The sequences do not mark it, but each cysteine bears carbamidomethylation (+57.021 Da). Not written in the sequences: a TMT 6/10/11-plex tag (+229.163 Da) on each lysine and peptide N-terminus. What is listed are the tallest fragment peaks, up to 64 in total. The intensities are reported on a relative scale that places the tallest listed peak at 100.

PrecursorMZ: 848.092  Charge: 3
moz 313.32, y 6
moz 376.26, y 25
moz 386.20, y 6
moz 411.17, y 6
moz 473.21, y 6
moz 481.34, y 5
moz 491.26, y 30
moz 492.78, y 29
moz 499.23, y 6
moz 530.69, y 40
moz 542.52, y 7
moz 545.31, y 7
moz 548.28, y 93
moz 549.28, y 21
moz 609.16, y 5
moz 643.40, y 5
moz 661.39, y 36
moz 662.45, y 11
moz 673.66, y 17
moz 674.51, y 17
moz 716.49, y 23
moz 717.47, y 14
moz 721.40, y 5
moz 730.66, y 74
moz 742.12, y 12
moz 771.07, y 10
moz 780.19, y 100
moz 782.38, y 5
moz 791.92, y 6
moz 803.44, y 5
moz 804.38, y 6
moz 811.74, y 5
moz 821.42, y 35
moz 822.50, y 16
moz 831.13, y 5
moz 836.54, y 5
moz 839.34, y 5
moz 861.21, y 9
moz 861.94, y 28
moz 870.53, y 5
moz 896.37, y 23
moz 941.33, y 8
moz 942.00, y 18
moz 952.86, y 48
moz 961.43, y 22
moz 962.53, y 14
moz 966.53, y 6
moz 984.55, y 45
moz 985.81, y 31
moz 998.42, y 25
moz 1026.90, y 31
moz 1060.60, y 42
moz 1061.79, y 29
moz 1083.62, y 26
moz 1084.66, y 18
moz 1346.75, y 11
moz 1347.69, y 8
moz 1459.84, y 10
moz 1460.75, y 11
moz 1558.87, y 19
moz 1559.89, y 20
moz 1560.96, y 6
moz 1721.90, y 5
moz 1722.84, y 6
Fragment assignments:
376.26 y1 +K
491.26 y2 +D
548.28 y3 +G
661.39 y4 +L
821.42 y5 +C
411.17 y5²⁺
984.55 y6 +Y
492.78 y6²⁺
1083.62 y7 +V
542.52 y7²⁺
742.12 y11²⁺
545.31 b3 +EAD
961.43 b7
481.34 b7²⁺
1060.60 b8 +V
530.69 b8²⁺
673.66 b11²⁺ +GND
730.66 b12²⁺ +I
1558.87 b13 +V
780.19 b13²⁺
1721.90 b14 +Y
861.21 b14²⁺
941.33 b15²⁺ +C
998.42 b16²⁺ +L
1026.90 b17²⁺ +G
473.21 y2-H2O
643.40 y4-H2O
803.44 y5-H2O
804.38 y5-NH3
966.53 y6-H2O
782.38 y12-H2O²⁺
721.40 b12-H2O²⁺
771.07 b13-H2O²⁺
549.28 y3 isotope
662.45 y4 isotope
822.50 y5 isotope
962.53 b7 isotope
1061.79 b8 isotope
1084.66 y7 isotope
1559.89 b13 isotope
1722.84 b14 isotope
Peptide candidates:
1) EADGN(deam)MLVGNDIVYCLGDK, 90%
Bond coverage: 11 of 18 | Measured neutral mass: 2541.254 Da | Order not shown by the fragments: E1-D3, G4-L7, G9-D11

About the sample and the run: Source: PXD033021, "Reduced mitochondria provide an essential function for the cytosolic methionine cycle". Organism(s): Paratrimastix pyriformis. Recorded for this sample: material: cells; tmt channels: differential centrifugation subcellular fractions (LOPIT). For digestion, trypsin was used. Instrument: Orbitrap Fusion, CID. Fragments were measured at unit resolution, so match them within 0.5 m/z.